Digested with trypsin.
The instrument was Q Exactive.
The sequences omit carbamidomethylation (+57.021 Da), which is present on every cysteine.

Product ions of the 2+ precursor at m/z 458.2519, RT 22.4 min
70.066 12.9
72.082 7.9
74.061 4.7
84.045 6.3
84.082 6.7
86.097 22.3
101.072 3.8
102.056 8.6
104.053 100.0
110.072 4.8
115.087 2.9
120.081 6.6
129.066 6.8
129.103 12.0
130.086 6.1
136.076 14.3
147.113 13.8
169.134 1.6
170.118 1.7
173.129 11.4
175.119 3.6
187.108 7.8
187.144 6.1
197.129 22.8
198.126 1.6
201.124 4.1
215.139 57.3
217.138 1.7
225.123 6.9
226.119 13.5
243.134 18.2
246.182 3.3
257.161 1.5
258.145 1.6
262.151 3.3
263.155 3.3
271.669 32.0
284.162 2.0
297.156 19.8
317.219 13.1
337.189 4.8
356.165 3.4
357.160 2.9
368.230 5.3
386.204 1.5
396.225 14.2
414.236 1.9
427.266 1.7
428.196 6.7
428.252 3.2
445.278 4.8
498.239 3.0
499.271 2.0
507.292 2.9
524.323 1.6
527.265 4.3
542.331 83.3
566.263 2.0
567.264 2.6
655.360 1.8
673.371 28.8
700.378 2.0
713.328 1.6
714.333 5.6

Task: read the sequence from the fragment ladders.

Precursor (2+) at m/z 458.2519: neutral mass 914.489 Da.

y series read C-terminus first; origin at water plus a proton (19.018):
y1 147.113: +128.095 = K
y2 246.182: +99.069 = V
y3 317.219: +71.037 = A
y4 445.278: +128.059 = Q
y5 542.331: +97.053 = P
y6 673.371: +131.040 = M
The last y ion falls 242.13 short of MH+, which corresponds to a gap that could be E + L/I, or K + N

From these steps alone: [gap 242.13]MPQAVK.

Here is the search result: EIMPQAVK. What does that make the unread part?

EI weighs 242.127, for the gap of 242.13.
Peptide mass: 914.490 Da (calculated).

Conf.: 99%
Explained peaks: 70.066 -> imm. P, 72.082 -> imm. V, 84.045 -> imm. E-H2O, 84.082 -> imm. K-NH3, 86.097 -> imm. L/I, 101.072 -> imm. Q, 102.056 -> a1, 104.053 -> imm. M, 129.103 -> y1-H2O, 130.086 -> y1-NH3, 147.113 -> y1, 198.126 -> int. PQ-CO, 215.139 -> a2, 225.123 -> b2-H2O, 226.119 -> int. PQ, 243.134 -> b2, 246.182 -> y2, 263.155 -> y5-NH3++, 271.669 -> y5++, 297.156 -> int. PQA, 317.219 -> y3, 337.189 -> y6++, 356.165 -> b3-H2O, 357.160 -> int. MPQ, 396.225 -> int. PQAV, 427.266 -> y4-H2O, 428.196 -> int. MPQA, 428.252 -> y4-NH3, 445.278 -> y4, 542.331 -> y5, 673.371 -> y6